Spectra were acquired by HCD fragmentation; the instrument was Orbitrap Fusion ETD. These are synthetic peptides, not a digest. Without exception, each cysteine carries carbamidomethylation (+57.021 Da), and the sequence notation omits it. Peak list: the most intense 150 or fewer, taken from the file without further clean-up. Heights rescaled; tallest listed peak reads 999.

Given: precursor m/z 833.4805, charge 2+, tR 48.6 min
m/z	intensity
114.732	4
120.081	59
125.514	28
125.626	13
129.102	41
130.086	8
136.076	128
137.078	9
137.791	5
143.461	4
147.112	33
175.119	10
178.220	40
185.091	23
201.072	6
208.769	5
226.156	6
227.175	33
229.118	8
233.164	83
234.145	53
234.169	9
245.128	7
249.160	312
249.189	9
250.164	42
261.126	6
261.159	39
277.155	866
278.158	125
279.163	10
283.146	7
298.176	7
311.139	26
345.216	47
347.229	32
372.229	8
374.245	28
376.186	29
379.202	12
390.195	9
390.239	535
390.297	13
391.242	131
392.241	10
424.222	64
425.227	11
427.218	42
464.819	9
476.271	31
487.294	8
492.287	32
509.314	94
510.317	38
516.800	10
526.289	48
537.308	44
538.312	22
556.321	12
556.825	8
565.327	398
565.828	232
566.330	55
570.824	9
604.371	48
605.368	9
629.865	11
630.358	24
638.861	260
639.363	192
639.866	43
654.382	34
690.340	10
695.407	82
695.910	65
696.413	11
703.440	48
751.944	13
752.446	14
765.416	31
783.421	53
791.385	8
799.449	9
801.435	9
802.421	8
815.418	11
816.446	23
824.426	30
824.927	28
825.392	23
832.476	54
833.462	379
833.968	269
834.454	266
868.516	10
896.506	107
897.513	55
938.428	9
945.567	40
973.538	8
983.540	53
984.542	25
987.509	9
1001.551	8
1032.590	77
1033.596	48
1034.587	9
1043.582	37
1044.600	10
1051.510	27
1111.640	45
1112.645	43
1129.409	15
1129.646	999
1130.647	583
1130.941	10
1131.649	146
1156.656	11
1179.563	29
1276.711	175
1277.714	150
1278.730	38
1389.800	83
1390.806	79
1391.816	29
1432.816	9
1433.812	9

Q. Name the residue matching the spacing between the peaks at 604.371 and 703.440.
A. Gap: 99.069 | Match: valine (V) | Residue mass: 99.068

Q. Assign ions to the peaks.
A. y1 +K = 147.112 | y2 +S = 234.145 | y3 +L = 347.229 | y4 +E = 476.271 | y5 +K = 604.371 | y6 +V = 703.440 | y8 +LE = 945.567 | y9 +S = 1032.590 | y9++ = 516.800 | y10 +P = 1129.646 | y10++ = 565.327 | y11 +F = 1276.711 | y11++ = 638.861 | y12 +L = 1389.800 | y12++ = 695.407 | y13++ +L = 751.944 | b2 +YL = 277.155 | b3 +L = 390.239 | b4 +F = 537.308 | b12 = 1432.816 | y1-H2O = 129.102 | y1-NH3 = 130.086 | y10-H2O = 1111.640 | y10-H2O++ = 556.321 | b3-H2O = 372.229 | a2 = 249.160 | a4 = 509.314 | internal PS = 185.091 | internal LL = 227.175 | internal EV = 229.118 | internal LF-CO = 233.164 | internal FP = 245.128 | internal LF = 261.159 | internal PSL = 298.176 | internal LLF = 374.245 | internal PSLE = 427.218 | internal PSLEV = 526.289 | internal PSLEVK = 654.382 | imm(F) = 120.081 | imm(Y) = 136.076 | imm(Y) 13C = 137.078 | internal LF-CO 13C = 234.169 | a2 13C = 250.164 | b2 13C = 278.158 | b2 13C2 = 279.163 | b3 13C = 391.242 | b3 13C2 = 392.241 | a4 13C = 510.317 | b4 13C = 538.312 | y10-H2O++ 13C = 556.825 | y10++ 13C = 565.828 | y10++ 13C2 = 566.330 | y5 13C = 605.368 | y11++ 13C = 639.363 | y11++ 13C2 = 639.866 | y12++ 13C = 695.910 | y12++ 13C2 = 696.413 | y13++ 13C = 752.446 | y9 13C = 1033.596 | y9 13C2 = 1034.587 | y10-H2O 13C = 1112.645 | y10 13C = 1130.647 | y10 13C2 = 1131.649 | y11 13C = 1277.714 | y11 13C2 = 1278.730 | y12 13C = 1390.806 | y12 13C2 = 1391.816 | b12 13C = 1433.812

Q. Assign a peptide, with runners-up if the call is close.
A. YLLFPSLEVKELSK [very high]

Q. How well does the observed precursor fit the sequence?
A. The calculated m/z equals 833.4767; accordingly, the error equals +4.5 ppm.